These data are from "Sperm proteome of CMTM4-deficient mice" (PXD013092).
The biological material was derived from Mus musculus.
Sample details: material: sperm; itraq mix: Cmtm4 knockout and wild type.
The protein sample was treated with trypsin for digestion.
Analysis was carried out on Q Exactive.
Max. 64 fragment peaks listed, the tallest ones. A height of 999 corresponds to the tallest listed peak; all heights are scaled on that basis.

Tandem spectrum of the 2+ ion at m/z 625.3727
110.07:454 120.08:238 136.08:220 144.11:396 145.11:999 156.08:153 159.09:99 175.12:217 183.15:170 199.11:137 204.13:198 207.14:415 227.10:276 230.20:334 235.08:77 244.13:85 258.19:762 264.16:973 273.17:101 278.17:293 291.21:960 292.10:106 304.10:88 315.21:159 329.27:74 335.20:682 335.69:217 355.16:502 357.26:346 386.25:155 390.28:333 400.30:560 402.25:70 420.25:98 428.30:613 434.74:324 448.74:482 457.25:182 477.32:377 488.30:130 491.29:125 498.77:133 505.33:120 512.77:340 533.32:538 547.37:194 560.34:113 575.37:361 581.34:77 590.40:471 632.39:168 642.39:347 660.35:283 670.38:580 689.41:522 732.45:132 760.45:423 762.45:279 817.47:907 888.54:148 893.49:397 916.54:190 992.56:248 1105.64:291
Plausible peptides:
#1 (itraq4)-LVMGDLSVK(itraq4) (near certain, 99%)
Elemental formula: C50[13C]6H100N12[15N]2O15S | Theoretical neutral mass: 1248.7355 Da | Mass error: -3.7 ppm | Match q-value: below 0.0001 | Organism: Mus musculus | Order taken from the database: G4-D5
Matched peaks: 145.11 (intact tag) | 230.20 (a(1)) | 258.19 (b(1)) | 291.21 (y(1)) | 304.10 (int MGD) | 329.27 (a(2)) | 357.26 (b(2)) | 390.28 (y(2)) | 477.32 (y(3)) | 488.30 (b(3)) | 590.40 (y(4)) | 660.35 (b(5)) | 762.45 (y(6)) | 893.49 (y(7)) | 992.56 (y(8))